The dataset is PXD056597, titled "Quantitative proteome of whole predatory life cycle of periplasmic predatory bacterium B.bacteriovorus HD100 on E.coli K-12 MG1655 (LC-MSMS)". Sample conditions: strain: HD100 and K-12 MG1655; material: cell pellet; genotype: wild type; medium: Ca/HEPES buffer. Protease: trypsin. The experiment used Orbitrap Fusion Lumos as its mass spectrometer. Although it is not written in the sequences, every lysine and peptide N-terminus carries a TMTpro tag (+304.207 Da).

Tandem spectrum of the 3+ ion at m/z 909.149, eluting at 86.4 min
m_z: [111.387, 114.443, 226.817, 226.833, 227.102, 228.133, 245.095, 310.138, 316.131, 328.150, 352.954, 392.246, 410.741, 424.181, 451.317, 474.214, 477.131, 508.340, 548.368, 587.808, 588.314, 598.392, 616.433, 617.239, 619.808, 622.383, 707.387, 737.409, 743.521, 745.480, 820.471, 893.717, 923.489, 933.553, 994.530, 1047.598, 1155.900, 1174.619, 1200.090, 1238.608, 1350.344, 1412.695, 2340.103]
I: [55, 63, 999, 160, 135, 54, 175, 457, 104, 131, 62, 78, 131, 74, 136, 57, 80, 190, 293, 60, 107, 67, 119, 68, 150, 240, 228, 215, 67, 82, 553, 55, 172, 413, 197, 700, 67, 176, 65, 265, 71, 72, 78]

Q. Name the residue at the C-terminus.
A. The residue is lysine (K).

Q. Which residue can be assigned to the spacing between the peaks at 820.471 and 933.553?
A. The gap amounts to 113.082; the matching residue is leucine or isoleucine (L/I) at residue mass 113.084.

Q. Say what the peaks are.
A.
- y1 +K, 451.317
- y2 +G, 508.340
- y3 +N, 622.383
- y4 +D, 737.409
- y5 +W, 923.489
- y6 +A, 994.530
- y8 +PM[+15.9949], 1238.608
- y8^2+, 619.808
- b1 +S, 392.246
- b4 +VSE, 707.387
- b5 +L, 820.471
- b6 +L, 933.553
- b7 +N, 1047.598
- y8-CH4SO, 1174.619
- y8-CH4SO^2+, 587.808
- internal PE, 227.102
- internal LN, 228.133
- internal PM[+15.9949], 245.095
- internal PET-H2O, 310.138
- internal PM[+15.9949]A, 316.131
- internal PET, 328.150
- internal PM[+15.9949]AWD, 617.239

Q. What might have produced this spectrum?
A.
  SVSELLNPETLPM[+15.9949]AWDNGK (prob. 0.99)

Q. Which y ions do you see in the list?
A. y1, y2, y3, y4, y5, y6 and y8.

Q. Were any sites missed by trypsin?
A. Count: 0.

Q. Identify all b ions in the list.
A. b1, b4, b5, b6 and b7.

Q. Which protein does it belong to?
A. Uncharacterized protein (Bd2211, Q6ML12), residues 79 to 97.